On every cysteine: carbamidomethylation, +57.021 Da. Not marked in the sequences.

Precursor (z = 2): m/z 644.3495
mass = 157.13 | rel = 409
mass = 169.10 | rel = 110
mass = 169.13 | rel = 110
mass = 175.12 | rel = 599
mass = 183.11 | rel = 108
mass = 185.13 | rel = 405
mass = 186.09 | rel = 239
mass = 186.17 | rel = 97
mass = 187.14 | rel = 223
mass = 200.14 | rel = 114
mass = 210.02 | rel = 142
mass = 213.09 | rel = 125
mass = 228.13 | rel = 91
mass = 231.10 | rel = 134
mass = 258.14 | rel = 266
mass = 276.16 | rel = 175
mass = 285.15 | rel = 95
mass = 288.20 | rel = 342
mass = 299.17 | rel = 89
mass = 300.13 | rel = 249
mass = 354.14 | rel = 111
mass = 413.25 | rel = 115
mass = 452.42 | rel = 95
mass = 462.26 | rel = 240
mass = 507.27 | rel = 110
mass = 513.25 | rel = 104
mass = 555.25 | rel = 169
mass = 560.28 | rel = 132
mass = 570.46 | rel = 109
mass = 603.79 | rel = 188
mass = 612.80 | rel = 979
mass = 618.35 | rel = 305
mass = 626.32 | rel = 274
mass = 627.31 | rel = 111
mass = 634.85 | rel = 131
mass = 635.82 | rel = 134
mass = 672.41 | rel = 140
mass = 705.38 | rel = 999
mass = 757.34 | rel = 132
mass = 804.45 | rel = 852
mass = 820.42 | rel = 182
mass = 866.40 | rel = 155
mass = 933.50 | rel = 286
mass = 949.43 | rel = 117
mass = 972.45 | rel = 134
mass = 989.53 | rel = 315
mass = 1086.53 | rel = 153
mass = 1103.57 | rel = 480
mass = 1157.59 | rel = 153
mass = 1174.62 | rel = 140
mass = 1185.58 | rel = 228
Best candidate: IANGQVSGVSVEK (0.99)
Modifications: none
Molecular formula: C54H94N16O20
Backbone bonds with an ion: 8 of 12
Precursor neutral mass: 1286.684 Da
Annotation: 705.38 [y7], 804.45 [y8], 1103.57 [y11], 157.13 [a2], 185.13 [b2], 989.53 [y10], 618.35 [y6], 258.14 [y2-H2O], 300.13 [int(NGQ)], 462.26 [y4], 186.09 [int(AN)], 276.16 [y2], 1086.53 [y11-NH3], 1157.59 [y12-NH3], 1174.62 [y12], 200.14 [int(QV-CO)], 228.13 [int(QV)], 299.17 [b3]

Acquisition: Source species: Nicotiana benthamiana. The sample: material: leaf; treatment: biotin labelling; time: 2 h; extract: streptavidin enrichment of biotinylated proteins. Digestion was done with trypsin. Data were collected with HCD fragmentation on Q Exactive.